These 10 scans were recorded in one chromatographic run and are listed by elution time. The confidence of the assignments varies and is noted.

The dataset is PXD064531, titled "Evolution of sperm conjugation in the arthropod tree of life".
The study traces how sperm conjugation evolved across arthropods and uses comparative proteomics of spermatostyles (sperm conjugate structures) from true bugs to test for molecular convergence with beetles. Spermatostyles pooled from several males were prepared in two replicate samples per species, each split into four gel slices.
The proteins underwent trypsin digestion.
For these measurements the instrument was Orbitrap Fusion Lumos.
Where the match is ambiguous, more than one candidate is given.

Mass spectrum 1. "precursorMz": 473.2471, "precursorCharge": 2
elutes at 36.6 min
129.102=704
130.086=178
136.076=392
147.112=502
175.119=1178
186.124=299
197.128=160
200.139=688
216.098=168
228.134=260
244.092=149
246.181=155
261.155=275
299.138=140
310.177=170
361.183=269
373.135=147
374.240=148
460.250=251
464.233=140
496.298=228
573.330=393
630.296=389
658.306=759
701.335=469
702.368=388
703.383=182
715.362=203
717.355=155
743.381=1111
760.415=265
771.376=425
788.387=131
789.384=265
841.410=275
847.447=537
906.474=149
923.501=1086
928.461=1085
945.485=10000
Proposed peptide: NIAEAHLR plus a sodium ion in place of a proton (+21.982 Da), site not determined
Confidence: outside chance
Lower-ranked matches: none in contention
Neutral mass: 944.480 Da
Peak labels:
129.102=704 (?)
130.086=178 (?)
136.076=392 (?)
147.112=502 (?)
175.119=1178 (y1)
186.124=299 (?)
197.128=160 (?)
200.139=688 (a2)
216.098=168 (?)
228.134=260 (b2)
244.092=149 (?)
246.181=155 (?)
261.155=275 (?)
299.138=140 (?)
310.177=170 (?)
361.183=269 (?)
373.135=147 (?)
374.240=148 (?)
460.250=251 (?)
464.233=140 (?)
496.298=228 (y4)
573.330=393 (?)
630.296=389 (y5-NH3)
658.306=759 (?)
701.335=469 (y6-NH3)
702.368=388 (?)
703.383=182 (?)
715.362=203 (?)
717.355=155 (?)
743.381=1111 (a7)
760.415=265 (?)
771.376=425 (b7)
788.387=131 (?)
789.384=265 (?)
841.410=275 (?)
847.447=537 (?)
906.474=149 (?)
923.501=1086 (?)
928.461=1085 (?)
945.485=10000 (precursor)

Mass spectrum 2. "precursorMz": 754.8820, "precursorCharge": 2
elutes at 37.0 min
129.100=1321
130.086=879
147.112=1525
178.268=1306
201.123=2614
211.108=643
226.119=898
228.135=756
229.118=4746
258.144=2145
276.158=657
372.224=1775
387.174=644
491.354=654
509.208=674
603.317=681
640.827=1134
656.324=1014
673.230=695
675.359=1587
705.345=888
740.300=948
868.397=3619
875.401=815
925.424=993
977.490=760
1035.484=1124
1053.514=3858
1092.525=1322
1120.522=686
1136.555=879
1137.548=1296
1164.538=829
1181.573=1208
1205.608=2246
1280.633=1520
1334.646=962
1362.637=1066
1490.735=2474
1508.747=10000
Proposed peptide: VEVQGKPDSSAIEK plus a sodium ion in place of a proton (+21.982 Da), site not determined
Confidence: probable
Lower-ranked matches: none in contention
Neutral mass: 1507.749 Da
Peak labels:
129.100=1321 (y1-H2O)
130.086=879 (y1-NH3)
147.112=1525 (y1)
178.268=1306 (?)
201.123=2614 (a2)
211.108=643 (b2-H2O)
226.119=898 (?)
228.135=756 (int VQ)
229.118=4746 (b2)
258.144=2145 (y2-H2O)
276.158=657 (?)
372.224=1775 (?)
387.174=644 (?)
491.354=654 (?)
509.208=674 (?)
603.317=681 (?)
640.827=1134 (y12^2)
656.324=1014 (?)
673.230=695 (?)
675.359=1587 (?)
705.345=888 (y13^2)
740.300=948 (?)
868.397=3619 (y8)
875.401=815 (?)
925.424=993 (?)
977.490=760 (?)
1035.484=1124 (?)
1053.514=3858 (y10)
1092.525=1322 (a11)
1120.522=686 (b11)
1136.555=879 (?)
1137.548=1296 (?)
1164.538=829 (y11-NH3)
1181.573=1208 (y11)
1205.608=2246 (?)
1280.633=1520 (y12)
1334.646=962 (a13)
1362.637=1066 (b13)
1490.735=2474 (?)
1508.747=10000 (precursor)

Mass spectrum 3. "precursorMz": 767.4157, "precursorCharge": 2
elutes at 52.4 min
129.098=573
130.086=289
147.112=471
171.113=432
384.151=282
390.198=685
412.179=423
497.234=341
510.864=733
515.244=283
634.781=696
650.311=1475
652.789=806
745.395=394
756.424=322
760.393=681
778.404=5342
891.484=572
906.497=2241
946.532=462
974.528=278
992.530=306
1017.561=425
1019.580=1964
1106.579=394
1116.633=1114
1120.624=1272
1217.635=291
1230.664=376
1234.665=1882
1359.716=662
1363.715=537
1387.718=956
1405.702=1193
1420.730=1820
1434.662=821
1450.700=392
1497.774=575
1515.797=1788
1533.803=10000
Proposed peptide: LGENTLKPVAVGGEK with a sodium ion in place of a proton (+21.982 Da) (unlocalised)
Confidence: probable
Lower-ranked matches: none in contention
Neutral mass: 1532.817 Da
Peak labels:
129.098=573 (?)
130.086=289 (y1-NH3)
147.112=471 (y1)
171.113=432 (b2)
384.151=282 (?)
390.198=685 (?)
412.179=423 (y4)
497.234=341 (b5-H2O)
510.864=733 (?)
515.244=283 (b5)
634.781=696 (?)
650.311=1475 (?)
652.789=806 (?)
745.395=394 (?)
756.424=322 (b7)
760.393=681 (y8-H2O)
778.404=5342 (y8)
891.484=572 (?)
906.497=2241 (y9)
946.532=462 (?)
974.528=278 (?)
992.530=306 (?)
1017.561=425 (?)
1019.580=1964 (y10)
1106.579=394 (?)
1116.633=1114 (?)
1120.624=1272 (y11)
1217.635=291 (y12-NH3)
1230.664=376 (?)
1234.665=1882 (y12)
1359.716=662 (a14)
1363.715=537 (y13)
1387.718=956 (b14)
1405.702=1193 (?)
1420.730=1820 (y14)
1434.662=821 (?)
1450.700=392 (?)
1497.774=575 (?)
1515.797=1788 (?)
1533.803=10000 (?)

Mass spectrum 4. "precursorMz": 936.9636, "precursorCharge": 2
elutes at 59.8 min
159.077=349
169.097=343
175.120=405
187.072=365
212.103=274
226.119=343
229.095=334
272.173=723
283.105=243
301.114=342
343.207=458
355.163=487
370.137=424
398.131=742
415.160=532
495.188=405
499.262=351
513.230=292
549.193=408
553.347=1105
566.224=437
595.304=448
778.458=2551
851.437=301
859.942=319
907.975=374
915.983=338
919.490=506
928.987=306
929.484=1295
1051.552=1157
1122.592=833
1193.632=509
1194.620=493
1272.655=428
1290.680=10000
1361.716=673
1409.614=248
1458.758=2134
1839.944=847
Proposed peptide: DANNPAPAADGTPQPLAPR
Confidence: secure
Lower-ranked matches: none in contention
PTMs: none
Formula: C79H125N25O28
Monoisotopic mass: 1871.9126 Da
Precursor error: +0.0 ppm
Intensity explained: 81%
Neutral mass: 1871.913 Da
Residues whose order the peaks leave open: D1-A2, D10-T12, P13-Q14, P15-L16
Peak labels:
159.077=349 (a2)
169.097=343 (int PA)
175.120=405 (y1)
187.072=365 (b2)
212.103=274 (int NP)
226.119=343 (int PQ)
229.095=334 (int NN)
272.173=723 (y2)
283.105=243 (b3-H2O)
301.114=342 (b3)
343.207=458 (y3)
355.163=487 (int PAAD)
370.137=424 (?)
398.131=742 (b4-NH3)
415.160=532 (b4)
495.188=405 (b5-NH3)
499.262=351 (?)
513.230=292 (int PAADGT)
549.193=408 (?)
553.347=1105 (y5)
566.224=437 (b6-NH3)
595.304=448 (?)
778.458=2551 (y7)
851.437=301 (?)
859.942=319 (?)
907.975=374 (?)
915.983=338 (?)
919.490=506 (y9-NH3)
928.987=306 (?)
929.484=1295 (?)
1051.552=1157 (y10)
1122.592=833 (y11)
1193.632=509 (y12)
1194.620=493 (?)
1272.655=428 (y13-H2O)
1290.680=10000 (y13)
1361.716=673 (y14)
1409.614=248 (?)
1458.758=2134 (y15)
1839.944=847 (?)

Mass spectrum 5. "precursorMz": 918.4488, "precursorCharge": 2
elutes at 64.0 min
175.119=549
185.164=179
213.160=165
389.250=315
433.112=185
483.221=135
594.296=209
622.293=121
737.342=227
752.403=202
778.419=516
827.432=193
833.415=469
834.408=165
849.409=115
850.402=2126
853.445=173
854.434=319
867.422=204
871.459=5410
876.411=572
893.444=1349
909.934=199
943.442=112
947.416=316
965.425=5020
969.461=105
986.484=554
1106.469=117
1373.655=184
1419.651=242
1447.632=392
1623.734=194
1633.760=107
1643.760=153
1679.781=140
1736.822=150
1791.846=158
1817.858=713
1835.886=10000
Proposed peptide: VLYSHLDDPAGQEITR + a sodium ion in place of a proton (+21.982 Da) (site open)
Confidence: uncertain
Lower-ranked matches: none in contention
Neutral mass: 1834.883 Da
Peak labels:
175.119=549 (y1)
185.164=179 (a2)
213.160=165 (b2)
389.250=315 (y3)
433.112=185 (?)
483.221=135 (b8^2)
594.296=209 (?)
622.293=121 (?)
737.342=227 (?)
752.403=202 (?)
778.419=516 (?)
827.432=193 (?)
833.415=469 (?)
834.408=165 (?)
849.409=115 (?)
850.402=2126 (b7)
853.445=173 (y8-H2O)
854.434=319 (y8-NH3)
867.422=204 (?)
871.459=5410 (y8)
876.411=572 (?)
893.444=1349 (?)
909.934=199 (precursor-NH3^2)
943.442=112 (?)
947.416=316 (b8-H2O)
965.425=5020 (b8)
969.461=105 (y9-NH3)
986.484=554 (y9)
1106.469=117 (y10-NH3)
1373.655=184 (y12)
1419.651=242 (a13)
1447.632=392 (b13)
1623.734=194 (y14)
1633.760=107 (?)
1643.760=153 (b15-H2O)
1679.781=140 (?)
1736.822=150 (y15)
1791.846=158 (?)
1817.858=713 (?)
1835.886=10000 (precursor)

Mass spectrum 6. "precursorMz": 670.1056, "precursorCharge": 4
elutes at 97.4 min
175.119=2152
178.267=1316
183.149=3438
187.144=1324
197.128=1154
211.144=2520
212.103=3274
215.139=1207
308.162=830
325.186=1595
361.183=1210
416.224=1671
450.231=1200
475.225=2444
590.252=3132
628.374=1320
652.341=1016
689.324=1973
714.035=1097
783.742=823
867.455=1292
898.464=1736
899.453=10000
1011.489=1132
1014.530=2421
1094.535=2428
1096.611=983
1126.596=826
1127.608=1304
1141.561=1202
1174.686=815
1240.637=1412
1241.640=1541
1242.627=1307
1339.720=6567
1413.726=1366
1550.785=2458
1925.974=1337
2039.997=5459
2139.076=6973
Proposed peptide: ITNPIVNDLFHDGLTKPLVN(deam)NADR
Confidence: probable
Lower-ranked matches: ITNPIVNDLFHDGLTKPLVNN(deam)ADR - outside chance
The site of the modification is ambiguous.
PTMs: deamidation on N20
Formula: C118H189N33O38
Monoisotopic mass: 2676.3871 Da
Precursor error: +2.3 ppm
Intensity explained: 67%
Neutral mass: 2676.393 Da
Residues whose order the peaks leave open: I1-T2, L9-F10, D12-K16, P17-L18, A22-D23
Peak labels for the first candidate:
175.119=2152 (y1)
178.267=1316 (?)
183.149=3438 (int PI-CO)
187.144=1324 (a2)
197.128=1154 (b2-H2O)
211.144=2520 (int PI)
212.103=3274 (int NP)
215.139=1207 (b2)
308.162=830 (?)
325.186=1595 (int NPI)
361.183=1210 (y3)
416.224=1671 (?)
450.231=1200 (y8^2)
475.225=2444 (y4)
590.252=3132 (y5)
628.374=1320 (?)
652.341=1016 (?)
689.324=1973 (y6)
714.035=1097 (?)
783.742=823 (y21^3)
867.455=1292 (b8)
898.464=1736 (?)
899.453=10000 (y8)
1011.489=1132 (?)
1014.530=2421 (?)
1094.535=2428 (?)
1096.611=983 (?)
1126.596=826 (y20^2)
1127.608=1304 (b10)
1141.561=1202 (?)
1174.686=815 (?)
1240.637=1412 (?)
1241.640=1541 (?)
1242.627=1307 (?)
1339.720=6567 (?)
1413.726=1366 (y13)
1550.785=2458 (y14)
1925.974=1337 (y17)
2039.997=5459 (y18)
2139.076=6973 (y19)

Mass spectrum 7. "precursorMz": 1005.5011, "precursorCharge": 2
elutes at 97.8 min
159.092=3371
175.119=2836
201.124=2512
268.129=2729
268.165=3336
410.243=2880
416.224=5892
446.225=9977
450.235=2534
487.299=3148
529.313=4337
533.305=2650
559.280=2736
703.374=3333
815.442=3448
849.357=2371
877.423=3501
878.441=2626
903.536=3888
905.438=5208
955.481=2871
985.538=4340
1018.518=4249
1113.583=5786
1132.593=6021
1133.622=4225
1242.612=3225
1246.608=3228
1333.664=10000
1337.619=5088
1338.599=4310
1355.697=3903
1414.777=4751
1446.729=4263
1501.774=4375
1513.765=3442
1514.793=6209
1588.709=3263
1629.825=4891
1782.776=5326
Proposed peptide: TIM(ox)SNLSDLLSDTDVNVR with an M+1 precursor
Confidence: probable
Lower-ranked matches: none in contention
PTMs: oxidation on M3
Formula: C82H141N23O33S
Monoisotopic mass: 2007.9783 Da
Intensity explained: 21%
Neutral mass: 2008.988 Da (M+1 peak)
Residues whose order the peaks leave open: T1-L6, S7-L9, S11-D12, T13-D14, V15-V17
Peak labels:
159.092=3371 (?)
175.119=2836 (y1)
201.124=2512 (?)
268.129=2729 (?)
268.165=3336 (?)
410.243=2880 (?)
416.224=5892 (?)
446.225=9977 (?)
450.235=2534 (?)
487.299=3148 (y4)
529.313=4337 (?)
533.305=2650 (?)
559.280=2736 (?)
703.374=3333 (y6)
815.442=3448 (?)
849.357=2371 (?)
877.423=3501 (?)
878.441=2626 (?)
903.536=3888 (?)
905.438=5208 (y8)
955.481=2871 (?)
985.538=4340 (?)
1018.518=4249 (y9)
1113.583=5786 (y10-H2O)
1132.593=6021 (?)
1133.622=4225 (?)
1242.612=3225 (?)
1246.608=3228 (?)
1333.664=10000 (y12)
1337.619=5088 (?)
1338.599=4310 (?)
1355.697=3903 (?)
1414.777=4751 (?)
1446.729=4263 (?)
1501.774=4375 (?)
1513.765=3442 (?)
1514.793=6209 (?)
1588.709=3263 (?)
1629.825=4891 (?)
1782.776=5326 (?)

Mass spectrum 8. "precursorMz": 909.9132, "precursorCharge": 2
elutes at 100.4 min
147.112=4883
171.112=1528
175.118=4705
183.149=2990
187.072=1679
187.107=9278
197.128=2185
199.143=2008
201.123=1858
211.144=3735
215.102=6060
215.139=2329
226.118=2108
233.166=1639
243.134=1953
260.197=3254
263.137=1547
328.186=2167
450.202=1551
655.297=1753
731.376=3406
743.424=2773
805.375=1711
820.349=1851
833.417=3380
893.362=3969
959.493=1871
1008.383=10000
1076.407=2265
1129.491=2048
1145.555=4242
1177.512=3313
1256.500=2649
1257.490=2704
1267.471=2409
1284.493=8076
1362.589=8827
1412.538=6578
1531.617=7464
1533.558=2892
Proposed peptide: DVLENAGGDDFEQFLK plus a sodium ion in place of a proton (+21.982 Da), site not determined
Confidence: probable
Lower-ranked matches: none in contention
Neutral mass: 1817.812 Da
Peak labels:
147.112=4883 (y1)
171.112=1528 (?)
175.118=4705 (?)
183.149=2990 (?)
187.072=1679 (?)
187.107=9278 (a2)
197.128=2185 (?)
199.143=2008 (?)
201.123=1858 (?)
211.144=3735 (?)
215.102=6060 (b2)
215.139=2329 (int LE-CO)
226.118=2108 (?)
233.166=1639 (?)
243.134=1953 (int LE)
260.197=3254 (y2)
263.137=1547 (?)
328.186=2167 (b3)
450.202=1551 (?)
655.297=1753 (?)
731.376=3406 (?)
743.424=2773 (?)
805.375=1711 (?)
820.349=1851 (?)
833.417=3380 (?)
893.362=3969 (b9)
959.493=1871 (?)
1008.383=10000 (b10)
1076.407=2265 (?)
1129.491=2048 (?)
1145.555=4242 (?)
1177.512=3313 (y10)
1256.500=2649 (a12)
1257.490=2704 (?)
1267.471=2409 (b12-NH3)
1284.493=8076 (b12)
1362.589=8827 (y12)
1412.538=6578 (b13)
1531.617=7464 (?)
1533.558=2892 (?)

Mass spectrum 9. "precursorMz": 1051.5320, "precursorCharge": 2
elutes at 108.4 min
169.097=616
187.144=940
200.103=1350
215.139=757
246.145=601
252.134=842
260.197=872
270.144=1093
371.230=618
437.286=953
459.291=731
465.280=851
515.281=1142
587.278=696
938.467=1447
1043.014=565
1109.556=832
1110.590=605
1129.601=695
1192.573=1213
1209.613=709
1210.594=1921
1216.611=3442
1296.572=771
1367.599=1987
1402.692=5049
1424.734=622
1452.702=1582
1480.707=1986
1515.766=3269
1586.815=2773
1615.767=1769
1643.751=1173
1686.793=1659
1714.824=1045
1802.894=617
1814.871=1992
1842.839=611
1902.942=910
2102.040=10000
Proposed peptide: AQTSQALWSATEALYAQLK + a sodium ion in place of a proton (+21.982 Da) (site open)
Confidence: probable
Lower-ranked matches: none in contention
Neutral mass: 2101.049 Da
Peak labels:
169.097=616 (?)
187.144=940 (?)
200.103=1350 (b2)
215.139=757 (?)
246.145=601 (?)
252.134=842 (?)
260.197=872 (y2)
270.144=1093 (?)
371.230=618 (y3-NH3)
437.286=953 (?)
459.291=731 (y4)
465.280=851 (?)
515.281=1142 (?)
587.278=696 (b6)
938.467=1447 (?)
1043.014=565 (precursor-NH3^2)
1109.556=832 (?)
1110.590=605 (?)
1129.601=695 (y10)
1192.573=1213 (?)
1209.613=709 (?)
1210.594=1921 (?)
1216.611=3442 (y11)
1296.572=771 (b12)
1367.599=1987 (b13)
1402.692=5049 (y12)
1424.734=622 (?)
1452.702=1582 (a14)
1480.707=1986 (b14)
1515.766=3269 (y13)
1586.815=2773 (y14)
1615.767=1769 (a15)
1643.751=1173 (b15)
1686.793=1659 (a16)
1714.824=1045 (b16)
1802.894=617 (?)
1814.871=1992 (a17)
1842.839=611 (b17)
1902.942=910 (y17)
2102.040=10000 (precursor)

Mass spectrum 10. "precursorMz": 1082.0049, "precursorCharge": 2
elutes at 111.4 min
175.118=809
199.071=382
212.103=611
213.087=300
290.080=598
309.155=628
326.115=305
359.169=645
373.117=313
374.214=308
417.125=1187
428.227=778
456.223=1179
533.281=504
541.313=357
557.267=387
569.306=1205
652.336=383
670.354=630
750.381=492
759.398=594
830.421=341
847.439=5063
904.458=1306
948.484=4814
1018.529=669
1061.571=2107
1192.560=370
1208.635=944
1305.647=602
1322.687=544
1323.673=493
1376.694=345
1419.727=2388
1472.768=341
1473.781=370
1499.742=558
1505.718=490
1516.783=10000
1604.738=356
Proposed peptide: C(pyrocam)LC(cam)ETPPNFITPTQFAQR
Confidence: favoured
Lower-ranked matches: none in contention
Neutral mass: 2161.995 Da
Peak labels:
175.118=809 (y1)
199.071=382 (?)
212.103=611 (int PN)
213.087=300 (?)
290.080=598 (int C(cam)E)
309.155=628 (int PPN)
326.115=305 (?)
359.169=645 (int PNF)
373.117=313 (?)
374.214=308 (y3)
417.125=1187 (b3)
428.227=778 (?)
456.223=1179 (int PPNF)
533.281=504 (?)
541.313=357 (?)
557.267=387 (?)
569.306=1205 (int PPNFI)
652.336=383 (?)
670.354=630 (int PPNFIT)
750.381=492 (y6)
759.398=594 (?)
830.421=341 (y7-NH3)
847.439=5063 (y7)
904.458=1306 (?)
948.484=4814 (y8)
1018.529=669 (?)
1061.571=2107 (y9)
1192.560=370 (?)
1208.635=944 (y10)
1305.647=602 (y11-NH3)
1322.687=544 (y11)
1323.673=493 (?)
1376.694=345 (?)
1419.727=2388 (y12)
1472.768=341 (?)
1473.781=370 (?)
1499.742=558 (y13-NH3)
1505.718=490 (?)
1516.783=10000 (y13)
1604.738=356 (?)